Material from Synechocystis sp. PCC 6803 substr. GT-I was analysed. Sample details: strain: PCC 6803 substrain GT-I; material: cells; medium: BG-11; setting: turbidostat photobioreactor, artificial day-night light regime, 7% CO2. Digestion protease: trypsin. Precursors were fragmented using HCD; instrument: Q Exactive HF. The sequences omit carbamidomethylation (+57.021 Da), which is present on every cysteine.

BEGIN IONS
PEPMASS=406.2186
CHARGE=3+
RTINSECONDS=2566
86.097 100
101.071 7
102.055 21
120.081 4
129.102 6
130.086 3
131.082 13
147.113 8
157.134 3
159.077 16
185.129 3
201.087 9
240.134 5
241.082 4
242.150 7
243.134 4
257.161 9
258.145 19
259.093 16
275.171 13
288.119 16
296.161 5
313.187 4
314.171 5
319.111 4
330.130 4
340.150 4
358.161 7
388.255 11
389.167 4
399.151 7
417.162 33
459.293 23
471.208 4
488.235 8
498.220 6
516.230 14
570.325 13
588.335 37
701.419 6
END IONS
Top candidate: SAEEVIEALQK (confidence 99%)
Modifications: none
Theoretical neutral mass: 1215.6347 Da
Mass error: -0.6 ppm
Explained intensity: 96%
From protein: DNA-directed RNA polymerase subunit alpha (rpoA, P73297)
Residues: 291-301
Neutral mass: 1215.634 Da
Residues whose order the peaks leave open: S1-A2
Assignments: imm L/I (86.097) | imm Q (101.071) | imm E (102.055) | y1-18 (129.102) | y1-17 (130.086) | a2 (131.082) | y1 (147.113) | int AL-28 (157.134) | b2 (159.077) | int AL (185.129) | int AE (201.087) | int EE-18 (241.082) | int LQ (242.150) | int IE (243.134) | y2-18 (257.161) | y2-17 (258.145) | int EE (259.093) | y2 (275.171) | b3 (288.119) | int IEA-18 (296.161) | int ALQ (313.187) | int IEA (314.171) | int AEE (330.130) | int EEV-18 (340.150) | int EEV (358.161) | y3 (388.255) | a4 (389.167) | b4-18 (399.151) | b4 (417.162) | y4 (459.293) | a5 (488.235) | b5-18 (498.220) | b5 (516.230) | y5-18 (570.325) | y5 (588.335) | y6 (701.419)